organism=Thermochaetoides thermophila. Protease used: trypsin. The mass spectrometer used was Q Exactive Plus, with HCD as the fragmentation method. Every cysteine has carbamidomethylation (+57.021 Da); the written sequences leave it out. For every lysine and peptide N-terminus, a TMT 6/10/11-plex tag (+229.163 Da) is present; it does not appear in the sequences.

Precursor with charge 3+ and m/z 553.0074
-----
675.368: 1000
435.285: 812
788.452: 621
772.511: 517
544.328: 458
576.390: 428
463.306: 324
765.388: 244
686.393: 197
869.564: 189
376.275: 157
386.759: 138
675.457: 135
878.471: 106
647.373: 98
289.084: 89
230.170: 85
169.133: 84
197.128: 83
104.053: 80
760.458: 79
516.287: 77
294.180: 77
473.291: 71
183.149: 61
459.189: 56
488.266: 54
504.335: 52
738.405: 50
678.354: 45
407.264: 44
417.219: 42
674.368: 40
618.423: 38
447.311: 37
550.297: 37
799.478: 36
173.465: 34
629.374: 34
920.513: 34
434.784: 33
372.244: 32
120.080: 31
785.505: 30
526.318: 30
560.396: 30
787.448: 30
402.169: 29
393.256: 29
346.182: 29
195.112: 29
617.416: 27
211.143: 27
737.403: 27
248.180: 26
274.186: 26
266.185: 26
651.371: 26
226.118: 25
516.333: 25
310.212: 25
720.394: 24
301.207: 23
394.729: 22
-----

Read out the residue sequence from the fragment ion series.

A neutral mass of 1656.000 Da follows from the precursor at m/z 553.0074 with charge 3+.

We read the y series from the C-terminus, starting from water plus a proton (19.018):
y1 376.275: +357.257 = K(+229.16)
y2 463.306: +87.031 = S
y3 576.390: +113.084 = L/I
y4 675.457: +99.067 = V
y5 772.511: +97.054 = P
y6 869.564: +97.053 = P
Difference between MH+ and the last y ion: 787.44 = an open gap

b ladder (N-terminus first), start = proton (1.007):
b1 301.207: +300.200 = A with the terminal +229.16
b2 372.244: +71.037 = A
b3 473.291: +101.047 = T
b4 544.328: +71.037 = A
b5 675.368: +131.040 = M
b6 788.452: +113.084 = L/I

Calculated mass 1656.005 Da; matched peptide AATAMLPPVLSK. The mass differences alone cannot distinguish L from I.

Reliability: almost certain, 99%
Peak assignments:
104.053: imm. M
169.133: int PV-CO
183.149: int LP-CO
195.112: int PP
197.128: int PV
211.143: int LP
230.170: intact tag
294.180: int PPV
301.207: b1
310.212: int PVL
372.244: b2
376.275: y1
386.759: y5++
407.264: int LPPV
417.219: int TAML
435.285: y6++
463.306: y2
473.291: b3
516.333: a4
526.318: b4-H2O
544.328: b4
576.390: y3
647.373: a5
675.368: b5
675.457: y4
760.458: a6
772.511: y5
788.452: b6
869.564: y6